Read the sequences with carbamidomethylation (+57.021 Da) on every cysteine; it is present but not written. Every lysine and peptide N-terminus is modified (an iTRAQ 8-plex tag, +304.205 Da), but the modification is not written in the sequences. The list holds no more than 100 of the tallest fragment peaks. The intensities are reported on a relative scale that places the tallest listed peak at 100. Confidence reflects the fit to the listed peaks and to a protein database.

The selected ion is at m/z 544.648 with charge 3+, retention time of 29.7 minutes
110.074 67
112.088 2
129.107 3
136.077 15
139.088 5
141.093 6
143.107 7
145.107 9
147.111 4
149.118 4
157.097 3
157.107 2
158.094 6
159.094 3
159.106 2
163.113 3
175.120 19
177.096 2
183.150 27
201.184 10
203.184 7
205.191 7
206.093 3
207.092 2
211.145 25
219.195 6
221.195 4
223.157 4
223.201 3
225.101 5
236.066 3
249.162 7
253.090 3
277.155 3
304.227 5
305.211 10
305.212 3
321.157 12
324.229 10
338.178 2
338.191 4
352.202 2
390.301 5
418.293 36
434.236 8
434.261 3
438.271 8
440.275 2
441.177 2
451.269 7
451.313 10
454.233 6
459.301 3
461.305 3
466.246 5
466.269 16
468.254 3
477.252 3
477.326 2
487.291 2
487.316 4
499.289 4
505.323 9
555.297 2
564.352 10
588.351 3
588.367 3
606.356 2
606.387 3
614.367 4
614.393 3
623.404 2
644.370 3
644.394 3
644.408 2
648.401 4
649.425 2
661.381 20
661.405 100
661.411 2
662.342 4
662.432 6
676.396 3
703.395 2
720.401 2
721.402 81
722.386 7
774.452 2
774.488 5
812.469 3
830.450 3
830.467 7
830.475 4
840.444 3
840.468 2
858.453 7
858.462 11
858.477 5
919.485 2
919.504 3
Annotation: y1 = 175.120, y2 = 338.178, y3 = 451.269, y4 = 564.352, y5 = 661.405, y6 = 774.488, b1 = 418.293, b2 = 505.323, b3 = 606.387, b4 = 721.402, b5 = 858.462, y1-NH3 = 158.094, y2-NH3 = 321.157, y3-NH3 = 434.236, y5-NH3 = 644.370, b2-H2O = 487.316, b3-H2O = 588.367, b4-H2O = 703.395, b5-H2O = 840.444, b10-H2O^2+ = 720.401, a1 = 390.301, a2 = 477.326, a5 = 830.467, internal-IP-CO = 183.150, internal-IP = 211.145, internal-LY-CO = 249.162, internal-LY = 277.155, internal-IPI = 324.229, internal-PILY = 487.291, H immonium = 110.074, R-NH3 immonium = 112.088, Y immonium = 136.077, whole tag = 305.212
Proposed sequence: LSTDHIPILYR - high
Modifications: only the fixed ones; Elemental formula: C68[13C]7H122N19[15N]O20; Calculated mass: 1630.9349 Da; Share of listed intensity explained: 63%; Protein's organism: Felis catus; Measured neutral mass: 1630.922 Da; Stretches of unproven order: none

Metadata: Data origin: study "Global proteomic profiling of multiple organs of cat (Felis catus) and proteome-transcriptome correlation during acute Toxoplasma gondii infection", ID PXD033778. The sample derives from Felis catus. Sample conditions: time: 7 days post-infection. The proteins underwent trypsin digestion. The spectra were recorded on TripleTOF 5600.